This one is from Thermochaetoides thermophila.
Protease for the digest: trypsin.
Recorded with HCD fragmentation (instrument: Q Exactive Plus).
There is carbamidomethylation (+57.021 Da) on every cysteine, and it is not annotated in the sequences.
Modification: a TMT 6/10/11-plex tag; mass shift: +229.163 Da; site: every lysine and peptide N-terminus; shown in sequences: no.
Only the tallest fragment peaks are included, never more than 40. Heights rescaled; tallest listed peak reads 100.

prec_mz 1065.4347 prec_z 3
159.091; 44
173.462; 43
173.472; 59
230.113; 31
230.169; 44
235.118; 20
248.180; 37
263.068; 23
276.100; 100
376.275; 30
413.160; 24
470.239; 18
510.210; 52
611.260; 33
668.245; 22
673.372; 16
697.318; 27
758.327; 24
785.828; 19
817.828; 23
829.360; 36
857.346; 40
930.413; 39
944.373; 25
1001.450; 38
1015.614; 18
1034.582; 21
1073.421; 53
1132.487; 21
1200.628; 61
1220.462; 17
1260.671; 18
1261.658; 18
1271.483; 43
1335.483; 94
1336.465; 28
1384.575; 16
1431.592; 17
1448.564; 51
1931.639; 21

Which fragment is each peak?
* 159.09 = Imm-W
* 230.17 = cleaved tag
* 235.12 = internal-PH
* 263.07 = internal-M[Oxidation]D
* 276.10 = y2
* 413.16 = y3
* 510.21 = y4
* 611.26 = y5
* 697.32 = b4
* 758.33 = y6
* 829.36 = y7
* 857.35 = b5
* 930.41 = y8
* 944.37 = b6
* 1001.45 = y9
* 1073.42 = b7
* 1132.49 = y10
* 1220.46 = b8
* 1271.48 = b9-CH4SO
* 1335.48 = b9
* 1384.58 = b10-CH4SO
* 1448.56 = b10

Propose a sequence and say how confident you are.
#1 YGSCCSEM[Oxidation]DIWEANNMATAFTPHPC, confident, 99%

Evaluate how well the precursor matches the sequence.
The mass error is -2.8 ppm, as the calculated m/z is 1065.4376.

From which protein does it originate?
Glucanase (CTHT_0031000, G0S477, Chaetomium thermophilum), residues 225 to 249.

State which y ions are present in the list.
y2, y3, y4, y5, y6, y7, y8, y9 and y10.